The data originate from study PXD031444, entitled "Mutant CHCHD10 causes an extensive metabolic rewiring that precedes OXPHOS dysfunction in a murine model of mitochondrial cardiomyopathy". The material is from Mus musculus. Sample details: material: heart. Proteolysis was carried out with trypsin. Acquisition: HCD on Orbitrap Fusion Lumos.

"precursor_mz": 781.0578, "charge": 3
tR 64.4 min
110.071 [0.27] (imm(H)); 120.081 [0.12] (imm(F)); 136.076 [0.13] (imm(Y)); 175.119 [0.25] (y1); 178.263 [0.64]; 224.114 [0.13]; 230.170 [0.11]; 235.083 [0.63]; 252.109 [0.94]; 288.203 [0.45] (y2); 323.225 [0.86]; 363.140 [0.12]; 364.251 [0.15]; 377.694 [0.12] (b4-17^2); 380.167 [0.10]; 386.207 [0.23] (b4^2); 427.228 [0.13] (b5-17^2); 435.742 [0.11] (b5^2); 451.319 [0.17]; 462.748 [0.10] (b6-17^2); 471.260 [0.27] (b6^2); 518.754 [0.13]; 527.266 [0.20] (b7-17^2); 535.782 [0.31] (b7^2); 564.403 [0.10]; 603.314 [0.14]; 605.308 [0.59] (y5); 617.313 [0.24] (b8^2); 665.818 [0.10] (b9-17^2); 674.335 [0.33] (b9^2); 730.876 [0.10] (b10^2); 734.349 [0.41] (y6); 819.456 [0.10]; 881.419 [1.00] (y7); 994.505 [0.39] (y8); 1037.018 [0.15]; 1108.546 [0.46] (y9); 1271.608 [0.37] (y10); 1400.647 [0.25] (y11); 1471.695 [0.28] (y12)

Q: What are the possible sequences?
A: [+304.2071]-NHQSVAEYNIFEGMELR
Assignment confidence: very high

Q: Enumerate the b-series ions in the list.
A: b4, b5, b6, b7, b8, b9 and b10.

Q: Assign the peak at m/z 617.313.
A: m/z 617.313 is b8^2: the first 8 residues (NHQSVAEY), charge 2+.